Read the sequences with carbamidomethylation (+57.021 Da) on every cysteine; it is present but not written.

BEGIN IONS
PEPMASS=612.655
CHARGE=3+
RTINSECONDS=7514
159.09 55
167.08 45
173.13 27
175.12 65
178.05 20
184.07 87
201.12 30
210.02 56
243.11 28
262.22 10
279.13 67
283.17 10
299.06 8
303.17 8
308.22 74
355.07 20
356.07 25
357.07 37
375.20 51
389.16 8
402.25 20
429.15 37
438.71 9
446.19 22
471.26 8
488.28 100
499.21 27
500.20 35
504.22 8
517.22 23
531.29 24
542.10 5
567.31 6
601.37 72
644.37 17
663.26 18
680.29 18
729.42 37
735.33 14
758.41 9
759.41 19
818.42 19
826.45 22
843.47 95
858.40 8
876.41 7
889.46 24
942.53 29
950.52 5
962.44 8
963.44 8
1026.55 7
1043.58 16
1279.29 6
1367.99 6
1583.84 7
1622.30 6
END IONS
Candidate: QMWAYITVNQLLAER, probability 99%
PTMs: none; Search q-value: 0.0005; Measured neutral mass: 1834.943 Da; Order not shown by the fragments: Q1-W3, A13-E14
Fragment assignments: 159.09 (Imm-W), 173.13 (int. TV-CO), 175.12 (y1), 201.12 (int. TV), 243.11 (int. NQ), 375.20 (y3), 389.16 (int. MWA), 429.15 (b3-NH3), 446.19 (b3), 471.26 (y4-NH3), 488.28 (y4), 499.21 (b4-H2O), 500.20 (b4-NH3), 517.22 (b4), 601.37 (y5), 663.26 (b5-NH3), 680.29 (b5), 729.42 (y6), 826.45 (y7-NH3), 843.47 (y7), 876.41 (b7-H2O), 942.53 (y8), 1026.55 (y9-NH3), 1043.58 (y9)

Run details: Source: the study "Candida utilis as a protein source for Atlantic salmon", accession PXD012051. Species: Salmo salar. Experimental condition: material: blood plasma. Digestion enzyme: trypsin. Instrument: Q Exactive.